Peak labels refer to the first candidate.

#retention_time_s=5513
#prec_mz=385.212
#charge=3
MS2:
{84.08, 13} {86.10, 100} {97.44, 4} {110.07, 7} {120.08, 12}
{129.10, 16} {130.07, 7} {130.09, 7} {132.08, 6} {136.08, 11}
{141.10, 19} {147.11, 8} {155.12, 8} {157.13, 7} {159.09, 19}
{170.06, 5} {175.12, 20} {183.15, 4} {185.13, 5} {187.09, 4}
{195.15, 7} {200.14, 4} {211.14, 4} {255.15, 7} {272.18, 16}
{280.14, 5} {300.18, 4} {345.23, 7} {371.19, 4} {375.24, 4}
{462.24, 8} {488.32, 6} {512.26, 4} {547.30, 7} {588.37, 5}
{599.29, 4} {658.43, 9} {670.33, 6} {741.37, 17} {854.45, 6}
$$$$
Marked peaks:
imm K-NH3 84.08
imm L/I 86.10
imm H 110.07
y1-H2O 129.10
y2-NH3²⁺ 130.07
y1-NH3 130.09
y1 147.11
internal-LA-CO 157.13
imm W 159.09
internal-LA 185.13
a2 272.18
internal-AAH 280.14
y6²⁺ 371.19
y3 462.24
y8-NH3²⁺ 512.26
y4 599.29
y5 670.33
y6 741.37
y7 854.45
Peptide call: IWLAAHWEK
Reliability: almost certain
Next best: none close
Elemental formula: C57H80N14O12; Monoisotopic mass: 1152.6080 Da; Share of listed intensity explained: 63%; Bond coverage: 6 of 8; Residues the ladder does not order: I1-W2, W7-E8

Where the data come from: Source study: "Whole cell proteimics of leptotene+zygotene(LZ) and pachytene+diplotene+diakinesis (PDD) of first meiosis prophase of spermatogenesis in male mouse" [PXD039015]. In terms of species, the sample is from Mus musculus. Digestion of the proteins employed trypsin. For these measurements the instrument was Q Exactive Plus and fragmentation was done by HCD.